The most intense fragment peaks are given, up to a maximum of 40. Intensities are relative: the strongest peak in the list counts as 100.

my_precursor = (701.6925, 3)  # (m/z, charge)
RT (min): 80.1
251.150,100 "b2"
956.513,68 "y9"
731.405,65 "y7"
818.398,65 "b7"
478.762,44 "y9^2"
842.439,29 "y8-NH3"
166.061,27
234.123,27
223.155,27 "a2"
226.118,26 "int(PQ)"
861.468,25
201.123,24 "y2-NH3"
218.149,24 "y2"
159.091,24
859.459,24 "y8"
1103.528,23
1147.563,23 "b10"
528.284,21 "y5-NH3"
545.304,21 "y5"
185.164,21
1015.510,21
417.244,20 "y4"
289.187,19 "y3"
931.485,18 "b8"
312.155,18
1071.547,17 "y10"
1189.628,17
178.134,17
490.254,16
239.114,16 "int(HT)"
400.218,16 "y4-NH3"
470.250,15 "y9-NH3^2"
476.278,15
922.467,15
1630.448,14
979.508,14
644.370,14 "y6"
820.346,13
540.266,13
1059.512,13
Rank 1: LHTTLLDITDPQSVQQAAK with an aluminium ion in place of three protons (+23.958 Da) (unlocalised)
Confidence in the match: 90%
Species: Homo sapiens

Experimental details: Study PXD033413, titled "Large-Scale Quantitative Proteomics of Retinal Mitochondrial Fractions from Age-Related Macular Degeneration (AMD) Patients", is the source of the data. Sample: Homo sapiens. The sample: material: retinal pigment epithelium, organelle-enriched fraction; clinical group: early AMD (Minnesota Grading System stage 2). Protein digestion was performed with trypsin. MS instrument: Orbitrap Fusion Lumos.